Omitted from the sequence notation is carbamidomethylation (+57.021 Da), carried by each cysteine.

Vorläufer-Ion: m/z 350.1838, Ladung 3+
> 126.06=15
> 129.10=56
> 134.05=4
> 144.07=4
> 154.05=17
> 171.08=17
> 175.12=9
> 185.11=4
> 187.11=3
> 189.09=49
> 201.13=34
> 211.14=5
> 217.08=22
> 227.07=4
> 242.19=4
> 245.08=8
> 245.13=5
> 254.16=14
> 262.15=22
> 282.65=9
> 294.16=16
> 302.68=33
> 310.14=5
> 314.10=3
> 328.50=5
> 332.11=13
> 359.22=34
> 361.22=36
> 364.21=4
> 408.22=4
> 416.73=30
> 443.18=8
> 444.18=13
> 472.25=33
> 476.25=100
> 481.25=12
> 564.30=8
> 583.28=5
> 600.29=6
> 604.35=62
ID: SEDIKN[Deamidated]VSR
Match confidence: 0.99
Calculated monoisotopic mass: 1047.5197 Da | Error: +9.4 ppm | Backbone bonds with an ion: 8 of 8 | Taxon: Homo sapiens | Measured neutral mass: 1047.530 Da
Peak labels: y1 = 175.12; internal VS = 187.11; a2 = 189.09; b2 = 217.08; internal ED-H2O = 227.07; internal IK = 242.19; internal ED = 245.08; y2-NH3 = 245.13; y2 = 262.15; y5-NH3(2+) = 294.16; y5(2+) = 302.68; b3-H2O = 314.10; b3 = 332.11; y6(2+) = 359.22; y3 = 361.22; y7-NH3(2+) = 408.22; y7(2+) = 416.73; y8-H2O(2+) = 472.25; y4 = 476.25; y8(2+) = 481.25; y5 = 604.35

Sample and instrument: Sample from Homo sapiens. Enzyme used for proteolysis: trypsin. Note that fragmentation was by HCD.